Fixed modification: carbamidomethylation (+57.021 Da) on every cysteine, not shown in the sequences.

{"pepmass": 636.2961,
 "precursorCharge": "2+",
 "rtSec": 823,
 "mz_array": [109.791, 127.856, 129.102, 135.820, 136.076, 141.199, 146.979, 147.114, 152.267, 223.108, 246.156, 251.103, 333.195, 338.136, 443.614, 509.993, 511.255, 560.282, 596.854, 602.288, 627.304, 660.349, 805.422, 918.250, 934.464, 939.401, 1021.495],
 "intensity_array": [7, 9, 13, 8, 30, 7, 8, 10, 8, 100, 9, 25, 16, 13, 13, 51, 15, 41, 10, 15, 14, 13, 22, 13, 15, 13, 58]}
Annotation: y(1) = 147.114, y(2) = 333.195, y(6) = 805.422, y(7) = 934.464, y(8) = 1021.495, y(8)^2 = 511.255, b(2) = 251.103, b(3) = 338.136, b(8) = 939.401, y(1)-H2O = 129.102, a(2) = 223.108, imm(Y) = 136.076
Interpretation: SYSESEKQWK [0.98]
Chemical formula: C56H82N14O20
Theoretical neutral mass: 1270.5830 Da
Cleavages seen: 5 of 9
Protein's organism: Homo sapiens
Neutral mass: 1270.578 Da

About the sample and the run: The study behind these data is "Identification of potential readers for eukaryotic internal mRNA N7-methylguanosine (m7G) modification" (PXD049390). Species sampled: Homo sapiens. Sample details: strain: HepG2; material: cell lysate; extract: biotinylated RNA probe streptavidin pull-down; fraction: gel band 10. Enzymatic digestion was performed using trypsin. The mass spectrometer was Orbitrap Fusion Lumos.